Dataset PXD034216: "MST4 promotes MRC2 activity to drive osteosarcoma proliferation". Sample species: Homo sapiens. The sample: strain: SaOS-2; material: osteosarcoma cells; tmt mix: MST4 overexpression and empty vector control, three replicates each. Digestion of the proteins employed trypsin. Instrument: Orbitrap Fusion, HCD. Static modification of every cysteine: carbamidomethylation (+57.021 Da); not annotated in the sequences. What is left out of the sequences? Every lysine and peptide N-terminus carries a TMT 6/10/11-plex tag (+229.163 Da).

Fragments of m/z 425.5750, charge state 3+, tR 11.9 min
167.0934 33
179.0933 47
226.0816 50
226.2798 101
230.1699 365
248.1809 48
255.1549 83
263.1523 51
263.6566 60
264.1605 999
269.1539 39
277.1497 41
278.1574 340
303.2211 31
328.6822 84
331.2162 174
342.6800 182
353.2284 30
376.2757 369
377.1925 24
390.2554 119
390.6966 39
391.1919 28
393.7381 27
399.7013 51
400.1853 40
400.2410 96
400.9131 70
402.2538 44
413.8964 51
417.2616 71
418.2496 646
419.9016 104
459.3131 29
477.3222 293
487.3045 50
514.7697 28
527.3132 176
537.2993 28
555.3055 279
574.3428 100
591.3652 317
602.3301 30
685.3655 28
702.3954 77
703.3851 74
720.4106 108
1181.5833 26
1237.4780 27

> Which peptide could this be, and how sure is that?
1) TSHENTK 99%

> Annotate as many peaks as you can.
418.2496 b2 | 376.2757 y1 | 230.1699 tag ion | 278.1574 b3++ | 591.3652 y3 | 477.3222 y2 | 555.3055 b3 | 342.6800 b4++ | 527.3132 a3 | 331.2162 b1 | 390.2554 a2 | 720.4106 y4 | 419.9016 p-NH3+++ | 574.3428 y3-NH3 | 400.2410 b2-H2O | 702.3954 y4-H2O | 703.3851 y4-NH3 | 399.7013 b5++ | 269.1539 b3-H2O++ | 390.6966 b5-H2O++ | 303.2211 a1 | 459.3131 y2-H2O | 391.1919 b5-NH3++ | 537.2993 b3-H2O

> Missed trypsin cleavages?
No.

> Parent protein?
Zinc finger protein 280D (ZNF280D, Q6N043), residues 439 to 445.

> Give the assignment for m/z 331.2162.
It is b1 at m/z 331.2162: the first residue (T), charge 1+.